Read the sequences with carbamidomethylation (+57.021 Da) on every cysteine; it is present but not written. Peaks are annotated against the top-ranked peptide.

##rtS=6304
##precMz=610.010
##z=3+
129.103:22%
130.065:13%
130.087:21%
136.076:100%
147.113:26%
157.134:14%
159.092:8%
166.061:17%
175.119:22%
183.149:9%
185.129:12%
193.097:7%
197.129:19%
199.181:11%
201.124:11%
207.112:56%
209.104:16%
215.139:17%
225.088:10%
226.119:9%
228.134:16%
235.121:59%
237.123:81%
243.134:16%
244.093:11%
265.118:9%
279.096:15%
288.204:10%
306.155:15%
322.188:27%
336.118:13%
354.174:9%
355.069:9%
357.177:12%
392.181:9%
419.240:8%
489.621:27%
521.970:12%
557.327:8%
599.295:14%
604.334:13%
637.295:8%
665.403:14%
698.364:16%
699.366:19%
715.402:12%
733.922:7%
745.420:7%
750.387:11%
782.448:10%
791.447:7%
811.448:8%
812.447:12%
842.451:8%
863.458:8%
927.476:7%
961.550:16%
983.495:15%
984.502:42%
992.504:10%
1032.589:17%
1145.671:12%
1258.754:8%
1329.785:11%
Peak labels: 147.11: y1 +K, 791.45: y6, 961.55: y8 +GI, 1032.59: y9 +A, 1145.67: y10 +I, 1258.75: y11 +I, 1329.79: y12 +A, 665.40: y12++, 733.92: y13++ +H, 489.62: y13+++, 782.45: y14++ +P, 521.97: y14+++, 265.12: b2 +TY, 129.10: y1-H2O, 130.09: y1-NH3, 237.12: a2, 604.33: precursor-NH3+++, 306.16: int PHA, 322.19: int HAI, 357.18: int AGID, 419.24: int PHAI, 136.08: Imm-Y
Interpretation: TYPHAIIAGIDRYPLK, probability 99%
Formula: C86H134N22O22; Bonds covered: 9 of 15; Neutral mass: 1827.008 Da; Residues whose order the peaks leave open: T1-Y2, G9-I10, D11-L15

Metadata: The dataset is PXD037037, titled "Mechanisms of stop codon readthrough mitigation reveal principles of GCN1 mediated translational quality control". The study covers Caenorhabditis elegans and Homo sapiens. Enzyme used for proteolysis: trypsin. Instrument: Q Exactive HF (fragmentation by HCD).